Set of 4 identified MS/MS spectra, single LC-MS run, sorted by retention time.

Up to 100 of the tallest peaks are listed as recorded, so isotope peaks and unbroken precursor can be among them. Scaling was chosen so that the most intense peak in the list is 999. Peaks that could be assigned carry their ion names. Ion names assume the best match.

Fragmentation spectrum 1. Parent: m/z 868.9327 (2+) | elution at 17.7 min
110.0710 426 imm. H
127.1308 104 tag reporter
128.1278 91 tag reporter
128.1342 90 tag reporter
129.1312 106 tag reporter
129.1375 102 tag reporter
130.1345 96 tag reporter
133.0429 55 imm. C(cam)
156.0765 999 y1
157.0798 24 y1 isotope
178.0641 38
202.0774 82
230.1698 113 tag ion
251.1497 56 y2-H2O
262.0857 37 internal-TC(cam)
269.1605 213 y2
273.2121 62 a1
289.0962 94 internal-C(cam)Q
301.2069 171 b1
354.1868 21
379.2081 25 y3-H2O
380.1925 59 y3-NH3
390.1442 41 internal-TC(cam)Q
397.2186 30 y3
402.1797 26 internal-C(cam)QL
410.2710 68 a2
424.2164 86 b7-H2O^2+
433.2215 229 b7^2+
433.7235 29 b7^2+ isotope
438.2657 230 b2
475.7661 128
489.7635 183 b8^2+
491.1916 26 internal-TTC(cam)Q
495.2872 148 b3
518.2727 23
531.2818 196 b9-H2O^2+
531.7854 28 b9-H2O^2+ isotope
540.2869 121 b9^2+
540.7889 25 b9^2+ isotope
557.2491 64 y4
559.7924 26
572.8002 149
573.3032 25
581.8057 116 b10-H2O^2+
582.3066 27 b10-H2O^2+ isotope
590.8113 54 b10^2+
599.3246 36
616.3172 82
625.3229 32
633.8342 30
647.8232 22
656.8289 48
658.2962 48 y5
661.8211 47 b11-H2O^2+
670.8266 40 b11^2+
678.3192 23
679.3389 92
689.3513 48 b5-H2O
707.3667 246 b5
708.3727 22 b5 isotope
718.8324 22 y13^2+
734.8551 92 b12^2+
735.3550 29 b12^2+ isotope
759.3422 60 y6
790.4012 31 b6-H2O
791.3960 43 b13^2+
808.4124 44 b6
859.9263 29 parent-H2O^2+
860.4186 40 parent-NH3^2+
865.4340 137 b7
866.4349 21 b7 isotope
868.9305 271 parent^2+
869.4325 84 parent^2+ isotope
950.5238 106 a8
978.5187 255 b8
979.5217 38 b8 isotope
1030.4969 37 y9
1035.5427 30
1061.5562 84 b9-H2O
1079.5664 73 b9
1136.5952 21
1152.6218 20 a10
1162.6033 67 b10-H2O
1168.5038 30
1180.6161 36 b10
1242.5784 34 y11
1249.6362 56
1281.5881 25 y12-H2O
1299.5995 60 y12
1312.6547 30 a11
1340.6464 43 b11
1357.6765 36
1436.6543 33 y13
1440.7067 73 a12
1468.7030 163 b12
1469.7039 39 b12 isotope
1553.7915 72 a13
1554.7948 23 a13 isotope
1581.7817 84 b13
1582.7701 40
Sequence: (tmt)-AHGPDTGITTC(cam)QLH
Reliability: firm, 99%
Next best: n/a

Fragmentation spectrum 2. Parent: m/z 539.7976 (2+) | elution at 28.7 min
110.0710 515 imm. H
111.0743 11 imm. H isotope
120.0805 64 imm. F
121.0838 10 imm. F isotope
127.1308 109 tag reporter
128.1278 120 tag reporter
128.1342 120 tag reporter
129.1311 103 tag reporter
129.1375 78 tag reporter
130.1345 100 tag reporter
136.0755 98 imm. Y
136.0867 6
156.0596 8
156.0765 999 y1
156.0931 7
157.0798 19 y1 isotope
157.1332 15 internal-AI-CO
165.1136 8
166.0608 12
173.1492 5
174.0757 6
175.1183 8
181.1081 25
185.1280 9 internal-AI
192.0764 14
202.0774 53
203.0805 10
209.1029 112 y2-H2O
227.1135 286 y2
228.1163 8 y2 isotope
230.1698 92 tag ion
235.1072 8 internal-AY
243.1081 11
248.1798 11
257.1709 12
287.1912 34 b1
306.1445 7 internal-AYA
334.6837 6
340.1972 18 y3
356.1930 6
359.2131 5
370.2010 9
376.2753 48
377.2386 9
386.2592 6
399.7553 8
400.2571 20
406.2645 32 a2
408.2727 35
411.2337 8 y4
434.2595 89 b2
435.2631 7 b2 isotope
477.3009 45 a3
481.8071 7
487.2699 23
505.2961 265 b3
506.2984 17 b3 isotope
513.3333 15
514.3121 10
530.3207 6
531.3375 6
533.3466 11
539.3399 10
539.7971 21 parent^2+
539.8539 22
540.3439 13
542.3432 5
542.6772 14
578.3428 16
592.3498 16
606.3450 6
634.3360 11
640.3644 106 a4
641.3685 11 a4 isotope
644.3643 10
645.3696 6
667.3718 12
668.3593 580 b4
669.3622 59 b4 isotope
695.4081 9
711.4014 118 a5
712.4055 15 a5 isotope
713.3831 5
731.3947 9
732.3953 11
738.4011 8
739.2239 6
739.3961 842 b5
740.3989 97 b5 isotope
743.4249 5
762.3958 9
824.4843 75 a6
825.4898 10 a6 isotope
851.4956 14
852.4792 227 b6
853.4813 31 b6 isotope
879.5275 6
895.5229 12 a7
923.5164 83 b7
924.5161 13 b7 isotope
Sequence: (tmt)-GFAYAIAH
Reliability: firm, 99%
Next best: n/a

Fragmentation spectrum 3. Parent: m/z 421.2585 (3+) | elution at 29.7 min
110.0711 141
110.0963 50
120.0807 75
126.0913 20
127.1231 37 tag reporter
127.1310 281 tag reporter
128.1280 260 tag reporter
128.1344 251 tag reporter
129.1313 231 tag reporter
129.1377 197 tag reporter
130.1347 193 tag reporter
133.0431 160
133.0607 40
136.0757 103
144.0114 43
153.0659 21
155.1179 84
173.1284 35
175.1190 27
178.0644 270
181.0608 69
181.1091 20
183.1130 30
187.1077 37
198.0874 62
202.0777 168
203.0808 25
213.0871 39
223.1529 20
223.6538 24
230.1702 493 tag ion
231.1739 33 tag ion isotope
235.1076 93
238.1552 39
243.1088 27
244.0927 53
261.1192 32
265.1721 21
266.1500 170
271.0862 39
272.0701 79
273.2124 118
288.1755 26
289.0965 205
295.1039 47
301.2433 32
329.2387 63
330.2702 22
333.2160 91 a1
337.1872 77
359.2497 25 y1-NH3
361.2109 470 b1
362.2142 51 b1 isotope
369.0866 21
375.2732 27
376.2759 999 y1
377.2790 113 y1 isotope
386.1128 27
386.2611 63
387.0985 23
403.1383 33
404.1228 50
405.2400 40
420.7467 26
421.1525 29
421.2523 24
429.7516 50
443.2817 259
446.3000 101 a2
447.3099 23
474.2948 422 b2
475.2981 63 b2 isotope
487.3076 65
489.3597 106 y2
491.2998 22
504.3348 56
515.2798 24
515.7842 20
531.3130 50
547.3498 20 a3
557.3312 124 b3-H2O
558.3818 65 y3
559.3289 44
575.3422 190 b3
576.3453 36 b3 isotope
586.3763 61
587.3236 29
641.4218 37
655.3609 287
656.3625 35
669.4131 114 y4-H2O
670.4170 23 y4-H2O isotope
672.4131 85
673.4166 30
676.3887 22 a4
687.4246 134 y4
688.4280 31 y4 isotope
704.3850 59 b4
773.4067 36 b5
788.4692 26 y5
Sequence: (tmt)-MITES(-h2o)LK(tmt)
Reliability: good, 90%
Next best: n/a

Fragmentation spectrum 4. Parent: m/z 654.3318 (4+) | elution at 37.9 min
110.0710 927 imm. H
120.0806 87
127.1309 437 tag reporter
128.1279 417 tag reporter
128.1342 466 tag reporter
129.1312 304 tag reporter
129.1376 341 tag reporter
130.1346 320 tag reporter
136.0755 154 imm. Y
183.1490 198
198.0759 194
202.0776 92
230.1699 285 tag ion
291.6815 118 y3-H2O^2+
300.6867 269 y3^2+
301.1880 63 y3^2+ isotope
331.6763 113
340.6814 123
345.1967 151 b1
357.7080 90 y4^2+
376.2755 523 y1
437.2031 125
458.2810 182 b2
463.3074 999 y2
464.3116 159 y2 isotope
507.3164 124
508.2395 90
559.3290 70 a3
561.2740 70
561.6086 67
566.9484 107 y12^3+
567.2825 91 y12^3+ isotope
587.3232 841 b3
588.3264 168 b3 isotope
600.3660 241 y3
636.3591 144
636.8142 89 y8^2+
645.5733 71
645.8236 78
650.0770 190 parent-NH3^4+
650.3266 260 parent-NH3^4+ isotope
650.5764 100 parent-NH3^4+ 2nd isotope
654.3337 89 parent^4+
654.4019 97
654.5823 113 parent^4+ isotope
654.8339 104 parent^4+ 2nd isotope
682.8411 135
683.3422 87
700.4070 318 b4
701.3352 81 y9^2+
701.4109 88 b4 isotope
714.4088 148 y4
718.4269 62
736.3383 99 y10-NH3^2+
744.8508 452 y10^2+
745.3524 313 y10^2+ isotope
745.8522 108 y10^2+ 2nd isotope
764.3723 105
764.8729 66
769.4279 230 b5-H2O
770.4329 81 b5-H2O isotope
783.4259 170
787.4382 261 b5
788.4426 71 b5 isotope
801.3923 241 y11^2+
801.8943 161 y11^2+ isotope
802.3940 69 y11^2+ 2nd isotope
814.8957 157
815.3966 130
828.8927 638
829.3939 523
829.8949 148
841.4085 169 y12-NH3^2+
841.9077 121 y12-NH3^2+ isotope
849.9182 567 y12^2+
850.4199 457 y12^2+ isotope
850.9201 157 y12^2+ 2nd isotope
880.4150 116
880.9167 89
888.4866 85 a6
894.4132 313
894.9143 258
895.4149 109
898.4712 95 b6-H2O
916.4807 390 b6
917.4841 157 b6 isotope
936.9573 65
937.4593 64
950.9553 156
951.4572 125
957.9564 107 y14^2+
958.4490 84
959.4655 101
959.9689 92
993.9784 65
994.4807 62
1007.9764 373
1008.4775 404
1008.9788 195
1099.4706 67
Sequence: (tmt)-DLEISEPLSEYEMLNHSK(tmt) and a sodium ion in place of a proton (+21.982 Da), position not fixed by the fragments
Reliability: good, 90%
Next best: n/a

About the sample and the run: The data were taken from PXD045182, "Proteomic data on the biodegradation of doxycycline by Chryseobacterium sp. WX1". Species of origin: Chryseobacterium sp. P567. Experimental condition: strain: WX1; material: cells; time: 24 h; medium: doxycycline degradation medium. Protease: trypsin. Precursors were fragmented using HCD; instrument: Orbitrap Exploris 480.